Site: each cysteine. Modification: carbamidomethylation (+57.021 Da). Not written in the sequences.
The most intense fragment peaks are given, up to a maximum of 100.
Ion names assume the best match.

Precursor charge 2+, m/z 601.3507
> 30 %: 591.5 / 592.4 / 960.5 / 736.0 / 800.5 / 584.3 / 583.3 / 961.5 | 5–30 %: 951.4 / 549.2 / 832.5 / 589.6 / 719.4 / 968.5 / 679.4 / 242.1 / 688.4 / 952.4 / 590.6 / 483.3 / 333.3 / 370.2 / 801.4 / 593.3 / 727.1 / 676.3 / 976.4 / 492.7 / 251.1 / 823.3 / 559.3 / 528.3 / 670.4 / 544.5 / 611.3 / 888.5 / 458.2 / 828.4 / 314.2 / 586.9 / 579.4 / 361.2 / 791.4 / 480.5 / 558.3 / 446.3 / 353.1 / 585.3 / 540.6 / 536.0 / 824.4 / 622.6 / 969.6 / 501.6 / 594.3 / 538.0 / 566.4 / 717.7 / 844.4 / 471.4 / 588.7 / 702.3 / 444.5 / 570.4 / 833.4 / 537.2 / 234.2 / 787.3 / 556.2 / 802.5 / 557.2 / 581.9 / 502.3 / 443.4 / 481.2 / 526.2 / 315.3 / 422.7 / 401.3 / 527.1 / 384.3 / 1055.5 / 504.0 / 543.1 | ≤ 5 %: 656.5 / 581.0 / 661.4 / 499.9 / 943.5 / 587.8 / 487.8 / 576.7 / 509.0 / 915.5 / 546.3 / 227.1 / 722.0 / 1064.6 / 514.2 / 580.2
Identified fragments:
y2: 234.2
y5: 591.5
y6: 719.4
y7: 832.5
y8: 960.5
b2: 242.1
b3: 370.2
b4: 483.3
b5: 611.3
b8: 968.5
b9: 1055.5
y8-NH3: 943.5
b3-NH3: 353.1
b8-NH3: 951.4
y7 iso1: 833.4
b8-NH3 iso1: 952.4
y8 iso1: 961.5
b8 iso1: 969.6
Best match: LQQLQPFISK (99%)
Molecular formula: C56H92N14O15 | Error: +0.2 ppm | Backbone bonds with an ion: 6 of 9 | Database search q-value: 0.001 | From protein: D-cysteine desulfhydrase (KP509_01G039500, A0A8T2VFW4) | Position in protein: 376-385 | Species: Ceratopteris richardii | Observed mass: 1200.687 Da

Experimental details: In terms of species, the sample is from Ceratopteris richardii. Conditions of this sample: run type: fraction series; material: frond extract; extract: native extract, size exclusion chromatography. The protease here was trypsin. Source instrument: Orbitrap Fusion. Fragments were measured at unit resolution, so match them within 0.5 m/z.